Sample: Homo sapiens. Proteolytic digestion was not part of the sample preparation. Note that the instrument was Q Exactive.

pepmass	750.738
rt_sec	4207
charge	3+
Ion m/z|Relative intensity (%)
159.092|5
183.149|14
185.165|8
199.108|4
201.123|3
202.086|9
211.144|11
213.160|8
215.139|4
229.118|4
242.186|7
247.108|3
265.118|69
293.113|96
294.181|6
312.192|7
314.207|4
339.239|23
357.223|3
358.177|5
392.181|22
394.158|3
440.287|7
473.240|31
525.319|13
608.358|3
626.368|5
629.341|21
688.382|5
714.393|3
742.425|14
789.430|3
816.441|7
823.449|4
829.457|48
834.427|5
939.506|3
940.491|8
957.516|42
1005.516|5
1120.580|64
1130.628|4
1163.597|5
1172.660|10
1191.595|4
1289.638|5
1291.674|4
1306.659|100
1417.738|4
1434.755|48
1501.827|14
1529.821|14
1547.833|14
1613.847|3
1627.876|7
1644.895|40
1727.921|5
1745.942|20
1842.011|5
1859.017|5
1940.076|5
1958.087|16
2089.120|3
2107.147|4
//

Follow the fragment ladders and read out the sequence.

The precursor m/z of 750.738 at charge 3+ translates to a neutral mass of 2249.192 Da.

Here is the y series, read from the C-terminus and starting from water plus a proton (19.018):
y? 473.240: +454.222 = a gap that this step does not resolve
y? 629.341: +156.101 = R
y? 742.425: +113.084 = L/I
y? 829.457: +87.032 = S
y? 957.516: +128.059 = Q
y? 1120.580: +163.064 = Y
y? 1306.659: +186.079 = W
y? 1434.755: +128.096 = K
y? 1547.833: +113.078 = L/I
y? 1644.895: +97.062 = P
y? 1745.942: +101.047 = T
y? 1859.017: +113.075 = L/I
y? 1958.087: +99.070 = V
End of the y ladder to MH+: 292.11 = a mass that would fit E + Y

b ladder from the N-terminus, baseline proton = 1.007:
b2 293.113: +292.106 = a mass that would fit E + Y
b3 392.181: +99.068 = V
b? 1130.628: +738.447 = a gap that this step does not resolve

Putting the steps together: <gap 292.106>VLTPLKWYQSLR<gap 454.222>. This is not a full sequence. L stands for leucine or isoleucine, which have the same mass.

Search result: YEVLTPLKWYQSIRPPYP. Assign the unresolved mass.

The gap of 292.106 is YE, calculated 292.106.
The gap of 454.222 is PPYP, calculated 454.222.
Whole peptide: calculated 2249.188 Da, measured 2249.192.

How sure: 0.99
Identified fragments: y4+ at 473.240, y5+ at 629.341, y6+ at 742.425, y7+ at 829.457, y8+ at 957.516, y9+ at 1120.580, y10+ at 1306.659, y11+ at 1434.755, y12+ at 1547.833, y13+ at 1644.895, y14+ at 1745.942, y15+ at 1859.017, y16+ at 1958.087, b2+ at 293.113, b3+ at 392.181, b9+ at 1130.628, y3-H2O+ at 358.177, y8-H2O+ at 939.506, y8-NH3+ at 940.491, y10-NH3+ at 1289.638, y11-NH3+ at 1417.738, y12-H2O+ at 1529.821, y13-NH3+ at 1627.876, y14-H2O+ at 1727.921, y15-NH3+ at 1842.011, y16-H2O+ at 1940.076, a2+ at 265.118, int PL-CO at 183.149, int VL-CO at 185.165, int TP at 199.108, int SI at 201.123, int PL at 211.144, int VL at 213.160, int LT at 215.139, int EV at 229.118, int LK at 242.186, int LTP-H2O at 294.181, int LTP at 312.192, int VLT at 314.207, int PLK at 339.239, int SIR at 357.223, int TPLK at 440.287, int PLKW at 525.319, int PLKWY at 688.382, int PLKWYQ at 816.441, immonium W at 159.092